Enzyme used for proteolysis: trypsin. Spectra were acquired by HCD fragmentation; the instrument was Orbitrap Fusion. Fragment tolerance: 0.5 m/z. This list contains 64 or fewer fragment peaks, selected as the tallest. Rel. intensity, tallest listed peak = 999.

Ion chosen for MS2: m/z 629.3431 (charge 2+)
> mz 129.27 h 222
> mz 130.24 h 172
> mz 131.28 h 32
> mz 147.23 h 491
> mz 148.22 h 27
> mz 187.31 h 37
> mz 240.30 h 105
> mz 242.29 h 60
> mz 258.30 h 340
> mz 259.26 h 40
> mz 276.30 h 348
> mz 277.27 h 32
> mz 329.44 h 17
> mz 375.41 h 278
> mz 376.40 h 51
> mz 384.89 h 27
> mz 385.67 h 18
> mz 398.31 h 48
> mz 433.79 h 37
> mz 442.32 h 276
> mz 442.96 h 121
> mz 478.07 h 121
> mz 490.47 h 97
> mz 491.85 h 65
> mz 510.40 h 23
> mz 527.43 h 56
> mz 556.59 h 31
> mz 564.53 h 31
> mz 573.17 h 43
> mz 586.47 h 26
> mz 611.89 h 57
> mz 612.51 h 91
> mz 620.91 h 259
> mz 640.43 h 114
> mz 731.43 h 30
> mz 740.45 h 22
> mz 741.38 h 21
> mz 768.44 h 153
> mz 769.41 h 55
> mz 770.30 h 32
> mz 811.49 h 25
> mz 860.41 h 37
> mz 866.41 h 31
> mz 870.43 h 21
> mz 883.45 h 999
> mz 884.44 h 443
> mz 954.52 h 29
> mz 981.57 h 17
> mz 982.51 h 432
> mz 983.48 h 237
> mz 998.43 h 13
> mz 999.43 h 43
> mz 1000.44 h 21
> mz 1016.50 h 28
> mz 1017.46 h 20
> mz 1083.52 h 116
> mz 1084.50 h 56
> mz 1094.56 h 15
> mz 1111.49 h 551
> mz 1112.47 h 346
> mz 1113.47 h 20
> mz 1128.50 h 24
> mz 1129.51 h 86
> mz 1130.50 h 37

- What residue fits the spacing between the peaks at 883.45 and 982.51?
  The residue mass of valine (V) is 99.07, which matches the gap of 99.06.

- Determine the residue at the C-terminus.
  K, that is, lysine.

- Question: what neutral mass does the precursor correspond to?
  That works out to 1256.672 Da: (m/z − 1.00728) × 2.

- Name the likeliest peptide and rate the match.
  LQREIQDVEK, probability 99%

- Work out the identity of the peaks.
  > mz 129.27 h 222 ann y(1)-18
> mz 130.24 h 172 ann n/a
> mz 131.28 h 32 ann n/a
> mz 147.23 h 491 ann y(1)
> mz 148.22 h 27 ann n/a
> mz 187.31 h 37 ann n/a
> mz 240.30 h 105 ann n/a
> mz 242.29 h 60 ann b(2)
> mz 258.30 h 340 ann y(2)-18
> mz 259.26 h 40 ann n/a
> mz 276.30 h 348 ann y(2)
> mz 277.27 h 32 ann n/a
> mz 329.44 h 17 ann n/a
> mz 375.41 h 278 ann y(3)
> mz 376.40 h 51 ann y(3) isotope
> mz 384.89 h 27 ann n/a
> mz 385.67 h 18 ann n/a
> mz 398.31 h 48 ann b(3)
> mz 433.79 h 37 ann n/a
> mz 442.32 h 276 ann b(7)^2+
> mz 442.96 h 121 ann n/a
> mz 478.07 h 121 ann n/a
> mz 490.47 h 97 ann y(4)
> mz 491.85 h 65 ann n/a
> mz 510.40 h 23 ann b(4)-17
> mz 527.43 h 56 ann b(4)
> mz 556.59 h 31 ann n/a
> mz 564.53 h 31 ann n/a
> mz 573.17 h 43 ann n/a
> mz 586.47 h 26 ann n/a
> mz 611.89 h 57 ann n/a
> mz 612.51 h 91 ann a(5)
> mz 620.91 h 259 ann n/a
> mz 640.43 h 114 ann b(5)
> mz 731.43 h 30 ann y(6)
> mz 740.45 h 22 ann n/a
> mz 741.38 h 21 ann n/a
> mz 768.44 h 153 ann b(6)
> mz 769.41 h 55 ann b(6) isotope
> mz 770.30 h 32 ann n/a
> mz 811.49 h 25 ann n/a
> mz 860.41 h 37 ann y(7)
> mz 866.41 h 31 ann b(7)-17
> mz 870.43 h 21 ann n/a
> mz 883.45 h 999 ann b(7)
> mz 884.44 h 443 ann b(7) isotope
> mz 954.52 h 29 ann n/a
> mz 981.57 h 17 ann n/a
> mz 982.51 h 432 ann b(8)
> mz 983.48 h 237 ann b(8) isotope
> mz 998.43 h 13 ann n/a
> mz 999.43 h 43 ann n/a
> mz 1000.44 h 21 ann n/a
> mz 1016.50 h 28 ann y(8)
> mz 1017.46 h 20 ann y(8) isotope
> mz 1083.52 h 116 ann n/a
> mz 1084.50 h 56 ann n/a
> mz 1094.56 h 15 ann b(9)-17
> mz 1111.49 h 551 ann b(9)
> mz 1112.47 h 346 ann b(9) isotope
> mz 1113.47 h 20 ann n/a
> mz 1128.50 h 24 ann n/a
> mz 1129.51 h 86 ann n/a
> mz 1130.50 h 37 ann n/a

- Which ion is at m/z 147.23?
  mz=147.23; ion=y(1); description=the last residue (K), charge 1+

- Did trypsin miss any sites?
  The peptide has 1, after R3.

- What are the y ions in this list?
  y1, y2, y3, y4, y6, y7 and y8.